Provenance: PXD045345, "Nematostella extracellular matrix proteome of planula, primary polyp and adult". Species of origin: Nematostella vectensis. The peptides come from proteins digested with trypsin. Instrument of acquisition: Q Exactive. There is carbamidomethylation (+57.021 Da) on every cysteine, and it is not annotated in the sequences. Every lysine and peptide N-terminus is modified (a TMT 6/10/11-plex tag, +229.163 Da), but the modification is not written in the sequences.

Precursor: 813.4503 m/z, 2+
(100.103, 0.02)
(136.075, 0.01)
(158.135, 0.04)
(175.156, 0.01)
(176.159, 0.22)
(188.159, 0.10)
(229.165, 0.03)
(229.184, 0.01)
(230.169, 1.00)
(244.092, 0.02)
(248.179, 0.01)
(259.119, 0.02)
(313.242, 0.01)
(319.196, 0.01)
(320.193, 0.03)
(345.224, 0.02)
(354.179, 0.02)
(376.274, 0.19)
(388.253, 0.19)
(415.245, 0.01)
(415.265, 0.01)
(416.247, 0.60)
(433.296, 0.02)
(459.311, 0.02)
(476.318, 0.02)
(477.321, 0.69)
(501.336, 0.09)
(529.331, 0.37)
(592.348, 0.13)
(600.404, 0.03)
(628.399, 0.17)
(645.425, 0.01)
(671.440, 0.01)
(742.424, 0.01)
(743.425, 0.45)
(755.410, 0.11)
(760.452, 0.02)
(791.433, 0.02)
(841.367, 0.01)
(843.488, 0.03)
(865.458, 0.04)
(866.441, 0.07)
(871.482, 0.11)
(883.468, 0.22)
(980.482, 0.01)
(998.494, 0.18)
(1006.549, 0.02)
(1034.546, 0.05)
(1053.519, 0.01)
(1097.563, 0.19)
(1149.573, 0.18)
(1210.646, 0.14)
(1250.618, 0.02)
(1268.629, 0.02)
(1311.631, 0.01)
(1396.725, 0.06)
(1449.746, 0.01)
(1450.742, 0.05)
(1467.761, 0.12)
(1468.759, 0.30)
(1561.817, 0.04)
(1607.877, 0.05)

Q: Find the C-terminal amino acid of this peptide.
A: Lysine, symbol K.

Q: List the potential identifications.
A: {"WIVDQYDTK": "99%"}

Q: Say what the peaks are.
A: 376.274 y1, 477.321 y2, 592.348 y3, 755.410 y4, 883.468 y5, 998.494 y6, 1097.563 y7, 1210.646 y8, 416.247 b1, 529.331 b2, 628.399 b3, 743.425 b4, 871.482 b5, 1034.546 b6, 1149.573 b7, 1250.618 b8, 459.311 y2-H2O, 865.458 y5-H2O, 866.441 y5-NH3, 980.482 y6-H2O, 388.253 a1, 501.336 a2, 600.404 a3, 843.488 a5, 1006.549 a6, 244.092 internal DQ, 136.075 imm(Y), 230.169 tag ion

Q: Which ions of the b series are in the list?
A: b1, b2, b3, b4, b5, b6, b7 and b8.

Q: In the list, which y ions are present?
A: y1, y2, y3, y4, y5, y6, y7 and y8.

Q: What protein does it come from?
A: VWFA domain-containing protein (NEMVEDRAFT_v1g207953, A7S7E3), residues 34 to 42.

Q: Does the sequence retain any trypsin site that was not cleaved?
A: No missed sites.